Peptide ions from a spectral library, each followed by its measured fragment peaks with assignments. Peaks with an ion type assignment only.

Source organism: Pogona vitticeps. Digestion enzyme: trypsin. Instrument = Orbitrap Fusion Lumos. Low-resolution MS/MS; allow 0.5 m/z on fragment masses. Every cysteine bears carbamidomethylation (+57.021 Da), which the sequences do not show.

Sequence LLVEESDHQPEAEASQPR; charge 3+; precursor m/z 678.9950
199.25 20 a2
227.21 18 b2
558.32 11 y5
625.49 10 y11(2+)
639.65 9 b11(2+)
669.44 11 y6-H2O
687.48 10 y6
726.52 23 y13(2+)
758.43 11 y7
768.51 8 b7-H2O
791.00 21 y14(2+)
855.64 47 y15(2+)
905.15 100 y16(2+)
961.63 16 y17(2+)
984.49 53 y9
1051.54 9 b9
1112.57 13 y10
Reliability: high, 99%